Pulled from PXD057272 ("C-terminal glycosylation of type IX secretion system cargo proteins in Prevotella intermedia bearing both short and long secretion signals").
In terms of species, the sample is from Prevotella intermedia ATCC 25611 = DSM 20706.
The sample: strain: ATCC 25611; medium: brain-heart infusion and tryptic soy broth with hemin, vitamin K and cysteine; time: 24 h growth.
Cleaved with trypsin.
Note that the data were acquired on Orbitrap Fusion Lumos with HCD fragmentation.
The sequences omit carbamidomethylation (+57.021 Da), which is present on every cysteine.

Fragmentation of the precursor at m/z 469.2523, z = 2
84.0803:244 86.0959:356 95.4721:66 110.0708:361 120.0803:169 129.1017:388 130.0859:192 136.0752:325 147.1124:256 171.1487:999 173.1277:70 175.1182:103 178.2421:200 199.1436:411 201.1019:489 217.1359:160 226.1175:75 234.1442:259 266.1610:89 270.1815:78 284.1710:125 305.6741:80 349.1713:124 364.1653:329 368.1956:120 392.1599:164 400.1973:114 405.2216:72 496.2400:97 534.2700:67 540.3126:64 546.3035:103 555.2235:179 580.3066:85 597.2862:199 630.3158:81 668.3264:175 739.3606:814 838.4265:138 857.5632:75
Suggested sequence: VVAATFDSK
Match confidence: confident
Modified residues: none
Chemical formula: C42H68N10O14
Theoretical neutral mass: 936.4916 Da
Precursor error: -1.7 ppm
Bonds covered: 8 of 8
Residues whose order the peaks leave open: none
Labelled peaks: [(84.0803, "Imm-K-NH3"), (120.0803, "Imm-F"), (129.1017, "y(1)-H2O"), (130.0859, "y(1)-NH3"), (147.1124, "y(1)"), (171.1487, "a(2)"), (199.1436, "b(2)"), (234.1442, "y(2)"), (270.1815, "b(3)"), (349.1713, "y(3)"), (496.2400, "y(4)"), (597.2862, "y(5)"), (668.3264, "y(6)"), (739.3606, "y(7)"), (838.4265, "y(8)")]